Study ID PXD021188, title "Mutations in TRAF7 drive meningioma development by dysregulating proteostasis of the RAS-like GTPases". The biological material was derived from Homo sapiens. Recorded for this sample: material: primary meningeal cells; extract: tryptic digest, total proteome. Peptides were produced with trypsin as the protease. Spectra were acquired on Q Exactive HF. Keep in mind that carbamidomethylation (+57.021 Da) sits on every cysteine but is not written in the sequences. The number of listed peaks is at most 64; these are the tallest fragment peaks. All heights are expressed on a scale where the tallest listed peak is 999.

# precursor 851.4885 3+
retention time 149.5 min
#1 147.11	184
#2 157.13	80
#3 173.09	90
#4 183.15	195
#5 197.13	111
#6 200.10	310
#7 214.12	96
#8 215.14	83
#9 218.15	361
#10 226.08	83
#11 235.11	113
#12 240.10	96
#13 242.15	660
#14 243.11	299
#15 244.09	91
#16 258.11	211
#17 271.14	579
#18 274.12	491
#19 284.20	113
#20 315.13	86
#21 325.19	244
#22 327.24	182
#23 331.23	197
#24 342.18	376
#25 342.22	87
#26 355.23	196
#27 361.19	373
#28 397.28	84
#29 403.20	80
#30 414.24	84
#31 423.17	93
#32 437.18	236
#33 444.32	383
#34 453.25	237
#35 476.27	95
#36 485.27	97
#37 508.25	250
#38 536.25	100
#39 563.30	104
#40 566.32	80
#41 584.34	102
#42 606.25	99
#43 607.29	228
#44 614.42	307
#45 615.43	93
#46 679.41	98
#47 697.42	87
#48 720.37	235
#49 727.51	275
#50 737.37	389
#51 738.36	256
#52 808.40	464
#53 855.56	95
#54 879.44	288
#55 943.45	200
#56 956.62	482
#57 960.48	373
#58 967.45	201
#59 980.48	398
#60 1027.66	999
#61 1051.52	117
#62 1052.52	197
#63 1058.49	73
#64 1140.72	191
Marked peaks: 147.11 y1 | 218.15 y2 | 331.23 y3 | 444.32 y4 | 614.42 y6 | 727.51 y7 | 855.56 y8 | 956.62 y9 | 1027.66 y10 | 242.15 b3 | 355.23 b4 | 960.48 b9 | 943.45 b9-17 | 327.24 a4 | 284.20 int. GLI | 325.19 int. PIN | 397.28 int. IAVL | 414.24 int. QIAT | 453.25 int. PINQ
Candidate: AGLITNFNEPINQIATQIAVLIAK [confident, 99%]
Modified residues: none
Source protein: Importin-11 (IPO11, Q9UI26)
Residues: 92-115
Protein's organism: Homo sapiens
Neutral mass: 2551.444 Da
Order not shown by the fragments: A1-L3, T5-E9, P10-I14, A19-V20